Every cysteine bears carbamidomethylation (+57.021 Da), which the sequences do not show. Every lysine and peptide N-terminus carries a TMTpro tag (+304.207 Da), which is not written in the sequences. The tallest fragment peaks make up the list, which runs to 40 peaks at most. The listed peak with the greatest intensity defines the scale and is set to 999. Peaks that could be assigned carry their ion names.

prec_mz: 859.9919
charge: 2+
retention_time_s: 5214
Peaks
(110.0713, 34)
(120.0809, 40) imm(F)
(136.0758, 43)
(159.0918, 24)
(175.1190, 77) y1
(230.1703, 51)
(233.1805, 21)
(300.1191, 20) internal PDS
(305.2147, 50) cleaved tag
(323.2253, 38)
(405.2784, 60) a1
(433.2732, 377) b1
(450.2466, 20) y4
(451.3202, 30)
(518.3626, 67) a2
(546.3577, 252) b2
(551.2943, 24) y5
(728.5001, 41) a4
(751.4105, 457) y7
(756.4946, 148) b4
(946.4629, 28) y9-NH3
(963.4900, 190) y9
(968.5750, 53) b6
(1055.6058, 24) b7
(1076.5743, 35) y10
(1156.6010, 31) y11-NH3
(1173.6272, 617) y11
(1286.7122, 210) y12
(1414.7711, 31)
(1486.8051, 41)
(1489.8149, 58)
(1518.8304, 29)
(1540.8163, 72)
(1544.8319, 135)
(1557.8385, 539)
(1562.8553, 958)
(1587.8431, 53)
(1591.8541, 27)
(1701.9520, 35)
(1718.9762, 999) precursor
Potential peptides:
  QLPLPDSITGFAR	99%
Explained intensity: 63%
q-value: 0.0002
Protein: CDGSH iron-sulfur domain-containing protein 2 (Cisd2, A0ABK0LB68)
Residues the ladder does not order: P5-D6, G10-A12

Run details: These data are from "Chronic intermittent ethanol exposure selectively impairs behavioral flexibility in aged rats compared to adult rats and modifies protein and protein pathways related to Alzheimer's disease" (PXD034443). Taxonomy: Rattus norvegicus. Recorded for this sample: material: hippocampus; time: young adult (8 weeks old at start); tmt mix: ethanol gavage and water gavage rats; fraction: 11. For digestion, trypsin was used. Spectra from Q Exactive HF.